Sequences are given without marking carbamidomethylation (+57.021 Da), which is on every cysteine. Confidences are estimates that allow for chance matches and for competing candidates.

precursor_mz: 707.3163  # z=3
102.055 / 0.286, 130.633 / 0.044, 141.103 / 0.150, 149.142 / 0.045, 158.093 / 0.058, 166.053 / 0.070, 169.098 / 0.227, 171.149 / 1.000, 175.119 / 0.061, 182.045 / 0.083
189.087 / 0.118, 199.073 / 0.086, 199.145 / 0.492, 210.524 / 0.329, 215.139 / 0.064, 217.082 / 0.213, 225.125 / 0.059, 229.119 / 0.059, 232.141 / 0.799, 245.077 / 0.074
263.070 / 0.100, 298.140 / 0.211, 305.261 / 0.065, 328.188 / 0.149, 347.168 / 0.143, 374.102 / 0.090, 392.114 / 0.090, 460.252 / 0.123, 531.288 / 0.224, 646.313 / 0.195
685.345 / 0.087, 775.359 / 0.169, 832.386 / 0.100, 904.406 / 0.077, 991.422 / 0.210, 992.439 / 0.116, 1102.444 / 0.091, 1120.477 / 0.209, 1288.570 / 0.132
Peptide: VVELEDM(ox)PAESEEDAIDGR (prob. 0.99)
Bond coverage: 14 of 18; Precursor neutral mass: 2118.927 Da; Order not shown by the fragments: L4-D6, P8-A9
Labelled peaks:
102.055 / 0.286 "imm. E", 130.633 / 0.044 "?", 141.103 / 0.150 "internal PA-CO", 149.142 / 0.045 "?", 158.093 / 0.058 "y1-NH3", 166.053 / 0.070 "?", 169.098 / 0.227 "internal PA", 171.149 / 1.000 "a2", 175.119 / 0.061 "y1", 182.045 / 0.083 "?"
189.087 / 0.118 "internal ES-CO", 199.073 / 0.086 "internal ES-H2O", 199.145 / 0.492 "b2", 210.524 / 0.329 "?", 215.139 / 0.064 "?", 217.082 / 0.213 "internal ES", 225.125 / 0.059 "?", 229.119 / 0.059 "internal VE", 232.141 / 0.799 "y2", 245.077 / 0.074 "internal ED"
263.070 / 0.100 "internal DM(ox)", 298.140 / 0.211 "internal PAE", 305.261 / 0.065 "?", 328.188 / 0.149 "b3", 347.168 / 0.143 "y3", 374.102 / 0.090 "internal EDM(ox)-H2O", 392.114 / 0.090 "internal EDM(ox)", 460.252 / 0.123 "y4", 531.288 / 0.224 "y5", 646.313 / 0.195 "y6"
685.345 / 0.087 "b6", 775.359 / 0.169 "y7", 832.386 / 0.100 "b7", 904.406 / 0.077 "y8", 991.422 / 0.210 "y9", 992.439 / 0.116 "?", 1102.444 / 0.091 "?", 1120.477 / 0.209 "y10", 1288.570 / 0.132 "y12"

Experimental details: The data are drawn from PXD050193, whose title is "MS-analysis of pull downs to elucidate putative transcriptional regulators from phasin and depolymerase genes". Sample species: Cupriavidus necator H16. Protein cleavage by trypsin. The mass spectrometer used for acquisition was Q Exactive HF. The software merged each recognised isotope cluster into one peak at charge 1.